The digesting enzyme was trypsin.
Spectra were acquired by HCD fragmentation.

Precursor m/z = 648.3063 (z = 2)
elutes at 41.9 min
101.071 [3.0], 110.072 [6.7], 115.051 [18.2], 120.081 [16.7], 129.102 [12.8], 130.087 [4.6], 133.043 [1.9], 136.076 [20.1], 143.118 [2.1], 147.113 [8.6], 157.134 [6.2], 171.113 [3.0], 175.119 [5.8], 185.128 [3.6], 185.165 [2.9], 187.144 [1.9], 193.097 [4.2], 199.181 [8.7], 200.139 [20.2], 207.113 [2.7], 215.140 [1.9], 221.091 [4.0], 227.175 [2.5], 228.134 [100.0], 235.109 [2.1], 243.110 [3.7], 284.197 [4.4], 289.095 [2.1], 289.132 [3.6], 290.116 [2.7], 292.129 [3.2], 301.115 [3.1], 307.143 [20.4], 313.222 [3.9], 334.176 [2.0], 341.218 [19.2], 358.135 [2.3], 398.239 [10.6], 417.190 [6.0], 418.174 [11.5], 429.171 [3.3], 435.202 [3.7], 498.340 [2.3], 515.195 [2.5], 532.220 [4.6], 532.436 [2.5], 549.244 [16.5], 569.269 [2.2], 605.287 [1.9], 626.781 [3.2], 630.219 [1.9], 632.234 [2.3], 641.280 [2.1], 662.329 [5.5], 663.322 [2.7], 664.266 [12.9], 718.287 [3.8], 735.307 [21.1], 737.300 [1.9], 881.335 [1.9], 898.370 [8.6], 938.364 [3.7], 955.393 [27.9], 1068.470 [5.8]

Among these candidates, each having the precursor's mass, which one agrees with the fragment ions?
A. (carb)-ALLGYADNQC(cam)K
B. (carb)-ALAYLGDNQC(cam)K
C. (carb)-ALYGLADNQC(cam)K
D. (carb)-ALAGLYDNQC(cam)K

Choose A, (carb)-ALLGYADNQC(cam)K.

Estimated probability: 99%
Explained peaks:
ion	m/z
b2	228.134
y8	955.393
y6	735.307
y2	307.143
a2	200.139
immonium Y	136.076
b3	341.218
b1	115.051
y4	549.244
y5	664.266
y1-H2O	129.102
y3-NH3	418.174
b4	398.239
int. LL-CO	199.181
y7	898.370
y1	147.113
y3-H2O	417.190
y9	1068.470
y1-NH3	130.087
y4-NH3	532.220
int. LLG	284.197
int. GY-CO	193.097
int. GY	221.091
a3	313.222
y6-NH3	718.287
y8-NH3	938.364
int. NQ	243.110
y3	435.202
y2-H2O	289.132
int. ADNQ	429.171
int. GYA	292.129
int. ADN	301.115
immonium Q	101.071
int. LG	171.113
int. YA-CO	207.113
y2-NH3	290.116
int. LL	227.175
int. DNQ	358.135
int. QC(cam)	289.095
int. LG-CO	143.118
int. YA	235.109
int. LGY	334.176
immonium C(cam)	133.043